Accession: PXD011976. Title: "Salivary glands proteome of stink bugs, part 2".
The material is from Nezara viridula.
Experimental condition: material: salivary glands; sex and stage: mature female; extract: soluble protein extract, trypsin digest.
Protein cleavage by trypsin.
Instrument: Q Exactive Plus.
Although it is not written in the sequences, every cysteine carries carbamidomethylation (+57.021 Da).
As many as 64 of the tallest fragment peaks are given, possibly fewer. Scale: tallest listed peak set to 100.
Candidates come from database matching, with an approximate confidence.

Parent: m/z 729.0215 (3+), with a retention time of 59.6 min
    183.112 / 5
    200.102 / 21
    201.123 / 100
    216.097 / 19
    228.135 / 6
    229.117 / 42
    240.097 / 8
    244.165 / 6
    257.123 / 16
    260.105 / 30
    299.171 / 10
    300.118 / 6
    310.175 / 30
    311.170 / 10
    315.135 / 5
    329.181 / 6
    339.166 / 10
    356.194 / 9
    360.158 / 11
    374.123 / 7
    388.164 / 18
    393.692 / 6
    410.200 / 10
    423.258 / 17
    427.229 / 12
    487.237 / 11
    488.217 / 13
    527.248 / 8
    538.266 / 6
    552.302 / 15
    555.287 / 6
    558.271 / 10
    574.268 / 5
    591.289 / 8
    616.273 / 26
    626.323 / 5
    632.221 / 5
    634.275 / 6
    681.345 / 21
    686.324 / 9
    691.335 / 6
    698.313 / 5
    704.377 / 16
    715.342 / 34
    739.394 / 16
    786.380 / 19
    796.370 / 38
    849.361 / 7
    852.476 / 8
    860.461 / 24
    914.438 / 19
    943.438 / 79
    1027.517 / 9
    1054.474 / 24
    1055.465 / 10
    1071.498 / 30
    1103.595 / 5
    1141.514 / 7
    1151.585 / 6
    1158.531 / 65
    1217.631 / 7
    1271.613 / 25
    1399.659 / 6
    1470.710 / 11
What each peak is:
310.18 y2 +YK
423.26 y3 +L
552.30 y4 +E
681.35 y5 +E
796.37 y6 +D
943.44 y7 +F
1071.50 y8 +Q
1158.53 y9 +S
1271.61 y10 +L
1399.66 y11 +Q
1470.71 y12 +A
229.12 b2 +DI
360.16 b3 +M
488.22 b4 +Q
616.27 b5 +Q
715.34 b6 +V
786.38 b7 +A
914.44 b8 +Q
1027.52 b9 +L
1054.47 y8-NH3
527.25 y8-H2O(2+)
691.34 y11-H2O(2+)
698.31 b6-NH3
201.12 a2
200.10 int(AQ)
216.10 int(SQ)
228.14 int(QV)
257.12 int(QQ)
260.11 int(MQ)
299.17 int(QVA)
311.17 int(QLS-H2O)
329.18 int(QLS)
356.19 int(QQV)
388.16 int(MQQ)
427.23 int(QQVA)
Peptide candidates:
#1 DIMQQVAQLSQFDEELYK 99%
Mods: none | Intensity explained: 77% | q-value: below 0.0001 | Source protein: serine--tRNA ligase (NEZAVI_LOCUS10648, A0A9P0HH46) | Location: 318-335
Apparently also in the isolation window: IPEVTQALSETVANQINSGVGVIQQGMK, charge 4, m/z 728.64; its peaks: y5 591.29, y6 704.38, b7 739.39, b8 852.48, y8 860.46, y12 1217.63